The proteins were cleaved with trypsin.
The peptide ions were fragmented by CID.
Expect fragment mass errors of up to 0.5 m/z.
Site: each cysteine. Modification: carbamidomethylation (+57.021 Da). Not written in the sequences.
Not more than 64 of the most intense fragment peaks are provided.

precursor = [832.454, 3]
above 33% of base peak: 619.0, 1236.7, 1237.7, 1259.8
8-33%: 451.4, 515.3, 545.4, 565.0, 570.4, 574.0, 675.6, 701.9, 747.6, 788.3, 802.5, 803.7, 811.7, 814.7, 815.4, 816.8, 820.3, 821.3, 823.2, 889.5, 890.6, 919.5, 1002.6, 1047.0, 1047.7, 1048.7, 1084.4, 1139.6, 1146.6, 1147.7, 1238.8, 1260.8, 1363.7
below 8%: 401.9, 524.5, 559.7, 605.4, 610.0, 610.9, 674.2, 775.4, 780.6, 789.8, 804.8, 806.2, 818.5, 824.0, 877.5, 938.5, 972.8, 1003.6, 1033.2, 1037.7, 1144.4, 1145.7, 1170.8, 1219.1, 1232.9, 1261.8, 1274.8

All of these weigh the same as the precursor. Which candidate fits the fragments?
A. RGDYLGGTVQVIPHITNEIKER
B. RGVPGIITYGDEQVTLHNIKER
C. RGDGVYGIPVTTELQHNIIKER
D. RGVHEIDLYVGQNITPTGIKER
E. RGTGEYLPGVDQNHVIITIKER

Answer A: RGDYLGGTVQVIPHITNEIKER. Matches (b and y ions) = 21 for A, 4 for B, 5 for C, 4 for D and 5 for E.

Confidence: very strong
Marked peaks: 524.5 [b10^2+], 545.4 [y4], 565.0 [b11-18^2+], 570.4 [y9^2+ or b16^3+], 574.0 [b11^2+], 605.4 [b5], 619.0 [y10^2+], 675.6 [y11^2+], 747.6 [b14^2+], 802.5 [b8-18], 820.3 [b8], 821.3 [b8 13C], 889.5 [y7], 890.6 [y7 13C], 919.5 [b9], 1002.6 [y8], 1003.6 [y8 13C], 1047.7 [b10], 1048.7 [b10 13C], 1084.4 [y19^2+], 1139.6 [y9], 1146.6 [b11], 1147.7 [b11 13C], 1236.7 [y10], 1237.7 [y10 13C], 1259.8 [b12], 1260.8 [b12 13C]